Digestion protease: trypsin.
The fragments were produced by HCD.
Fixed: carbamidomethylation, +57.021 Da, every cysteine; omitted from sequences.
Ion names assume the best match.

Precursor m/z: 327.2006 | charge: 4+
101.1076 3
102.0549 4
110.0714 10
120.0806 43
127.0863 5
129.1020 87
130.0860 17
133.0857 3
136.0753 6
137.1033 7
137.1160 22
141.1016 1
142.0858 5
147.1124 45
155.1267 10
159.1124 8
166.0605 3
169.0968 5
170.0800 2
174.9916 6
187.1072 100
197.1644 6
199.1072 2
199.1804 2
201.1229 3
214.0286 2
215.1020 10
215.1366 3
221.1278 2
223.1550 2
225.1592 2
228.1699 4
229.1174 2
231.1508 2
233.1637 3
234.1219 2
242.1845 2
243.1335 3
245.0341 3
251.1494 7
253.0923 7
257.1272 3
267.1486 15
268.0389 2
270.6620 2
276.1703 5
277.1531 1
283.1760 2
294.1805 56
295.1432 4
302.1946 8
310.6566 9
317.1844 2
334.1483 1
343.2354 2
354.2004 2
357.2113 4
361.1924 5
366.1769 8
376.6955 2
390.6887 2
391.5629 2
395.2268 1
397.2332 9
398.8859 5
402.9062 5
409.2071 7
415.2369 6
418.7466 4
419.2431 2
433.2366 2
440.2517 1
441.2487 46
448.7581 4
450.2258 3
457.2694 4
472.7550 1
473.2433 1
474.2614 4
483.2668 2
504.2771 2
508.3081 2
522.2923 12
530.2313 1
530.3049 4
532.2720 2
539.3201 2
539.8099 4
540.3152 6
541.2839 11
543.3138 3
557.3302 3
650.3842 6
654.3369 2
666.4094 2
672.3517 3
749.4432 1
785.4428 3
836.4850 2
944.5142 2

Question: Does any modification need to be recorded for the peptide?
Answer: No.

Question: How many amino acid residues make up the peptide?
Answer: The peptide has 11 residues.

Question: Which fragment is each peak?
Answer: 147.1124 = y1; 294.1805 = y2; 409.2071 = y3; 522.2923 = y4; 650.3842 = y5; 836.4850 = y7; 418.7466 = y7(2+); 483.2668 = y8(2+); 539.8099 = y9(2+); 402.9062 = y10(3+); 228.1699 = b2; 557.3302 = b5; 129.1020 = y1-H2O; 130.0860 = y1-NH3; 276.1703 = y2-H2O; 277.1531 = y2-NH3; 504.2771 = y4-H2O; 317.1844 = y5-NH3(2+); 474.2614 = y8-H2O(2+); 539.3201 = b5-H2O; 357.2113 = KLD internal; 101.1076 = imm K; 102.0549 = imm E; 120.0806 = imm F

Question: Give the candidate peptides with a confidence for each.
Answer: VKIESVKLDFK (0.99)

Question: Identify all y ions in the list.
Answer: y1, y2, y3, y4, y5, y7, y8, y9 and y10.